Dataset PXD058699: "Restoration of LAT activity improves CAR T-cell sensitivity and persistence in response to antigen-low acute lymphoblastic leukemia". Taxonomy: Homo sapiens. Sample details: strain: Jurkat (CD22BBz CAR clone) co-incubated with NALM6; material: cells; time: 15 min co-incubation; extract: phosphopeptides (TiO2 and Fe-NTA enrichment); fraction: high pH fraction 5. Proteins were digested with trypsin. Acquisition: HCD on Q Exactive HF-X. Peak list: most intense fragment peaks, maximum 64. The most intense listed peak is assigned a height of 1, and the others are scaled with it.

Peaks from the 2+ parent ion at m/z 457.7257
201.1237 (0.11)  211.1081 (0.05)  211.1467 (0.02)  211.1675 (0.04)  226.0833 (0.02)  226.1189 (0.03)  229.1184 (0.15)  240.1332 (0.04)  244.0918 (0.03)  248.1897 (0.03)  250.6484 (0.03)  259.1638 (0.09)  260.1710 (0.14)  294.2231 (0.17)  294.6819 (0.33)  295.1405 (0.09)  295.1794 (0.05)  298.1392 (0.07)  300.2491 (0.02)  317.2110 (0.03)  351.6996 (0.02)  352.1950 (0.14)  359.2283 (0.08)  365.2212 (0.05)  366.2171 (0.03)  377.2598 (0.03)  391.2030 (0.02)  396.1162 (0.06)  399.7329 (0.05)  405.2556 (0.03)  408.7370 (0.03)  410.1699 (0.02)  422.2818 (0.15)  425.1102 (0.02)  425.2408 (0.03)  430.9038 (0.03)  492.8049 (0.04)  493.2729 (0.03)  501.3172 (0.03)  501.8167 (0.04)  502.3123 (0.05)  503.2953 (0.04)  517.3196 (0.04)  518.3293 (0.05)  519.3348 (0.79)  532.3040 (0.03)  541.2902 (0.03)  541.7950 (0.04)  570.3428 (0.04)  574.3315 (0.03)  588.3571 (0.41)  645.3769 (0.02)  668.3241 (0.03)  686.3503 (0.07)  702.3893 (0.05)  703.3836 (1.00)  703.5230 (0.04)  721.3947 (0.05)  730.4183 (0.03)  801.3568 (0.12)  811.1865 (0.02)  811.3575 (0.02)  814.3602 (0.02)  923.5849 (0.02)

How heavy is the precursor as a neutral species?
It comes to 913.437 Da, via (m/z − 1.00728) × 2.

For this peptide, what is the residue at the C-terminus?
Arginine, written R.

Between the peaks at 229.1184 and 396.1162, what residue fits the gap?
The match is serine (S) with phosphorylation: gap 166.9978, residue mass 166.9984.

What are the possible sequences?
{"LDS[+79.9663]PQIR[+6.0201]": 0.99}

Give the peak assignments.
[(201.1237, "a2"), (211.1081, "b2-H2O"), (226.1189, "PQ internal"), (229.1184, "b2"), (260.1710, "y4++"), (294.2231, "y2"), (294.6819, "y5-H3PO4++"), (298.1392, "b3-H3PO4"), (352.1950, "y6-H3PO4++"), (396.1162, "b3"), (405.2556, "y3-NH3"), (408.7370, "precursor-H3PO4++"), (422.2818, "y3"), (502.3123, "y4-NH3"), (519.3348, "y4"), (588.3571, "y5-H3PO4"), (668.3241, "y5-H2O"), (703.3836, "y6-H3PO4"), (801.3568, "y6")]

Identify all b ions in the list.
b2 and b3.

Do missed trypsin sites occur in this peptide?
There are none.